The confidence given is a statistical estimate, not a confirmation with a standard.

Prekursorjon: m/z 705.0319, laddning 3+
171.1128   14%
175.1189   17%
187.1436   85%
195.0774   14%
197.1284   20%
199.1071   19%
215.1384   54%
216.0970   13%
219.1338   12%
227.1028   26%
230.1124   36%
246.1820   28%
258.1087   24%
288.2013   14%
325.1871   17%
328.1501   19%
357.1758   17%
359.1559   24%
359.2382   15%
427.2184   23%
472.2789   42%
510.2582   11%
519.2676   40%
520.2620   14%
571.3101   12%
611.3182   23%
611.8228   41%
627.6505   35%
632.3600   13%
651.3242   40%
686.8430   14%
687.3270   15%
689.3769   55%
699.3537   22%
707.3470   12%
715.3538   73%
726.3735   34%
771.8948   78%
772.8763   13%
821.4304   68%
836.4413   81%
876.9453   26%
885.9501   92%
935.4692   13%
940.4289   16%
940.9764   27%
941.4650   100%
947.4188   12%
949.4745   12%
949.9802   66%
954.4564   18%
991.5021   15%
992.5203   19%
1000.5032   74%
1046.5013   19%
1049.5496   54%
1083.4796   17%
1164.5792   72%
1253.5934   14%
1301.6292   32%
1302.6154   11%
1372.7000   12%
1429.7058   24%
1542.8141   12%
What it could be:
* ITQEVLGAHDGGVFGLC[Carbamidomethyl]ALR: 0.99
Modifications: carbamidomethylation on C17
Formula: C92H149N27O28S
Monoisotopic mass: 2112.0786 Da
Backbone bonds with an ion: 18 of 19
Identified fragments: 175.1189 [y1], 288.2013 [y2], 359.2382 [y3], 519.2676 [y4], 632.3600 [y5], 689.3769 [y6], 836.4413 [y7], 992.5203 [y9], 1049.5496 [y10], 1164.5792 [y11], 1301.6292 [y12], 651.3242 [y12++], 1372.7000 [y13], 686.8430 [y13++], 1429.7058 [y14], 715.3538 [y14++], 771.8948 [y15++], 821.4304 [y16++], 885.9501 [y17++], 949.9802 [y18++], 1000.5032 [y19++], 215.1384 [b2], 571.3101 [b5], 876.9453 [y17-H2O++], 940.9764 [y18-H2O++], 941.4650 [y18-NH3++], 991.5021 [y19-H2O++], 197.1284 [b2-H2O], 325.1871 [b3-H2O], 187.1436 [a2], 699.3537 [prec-NH3+++], 171.1128 [LG internal], 230.1124 [TQ internal], 258.1087 [QE internal], 357.1758 [QEV internal], 359.1559 [TQE internal]

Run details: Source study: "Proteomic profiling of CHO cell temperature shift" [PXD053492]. Taxonomy: Cricetulus griseus. Conditions of this sample: strain: CHO-K1 (monoclonal antibody producing); material: cells; medium: SFM-II; treatment: temperature shift to 31 °C. Proteins were proteolysed with trypsin. Which instrument and fragmentation? Orbitrap Eclipse and HCD.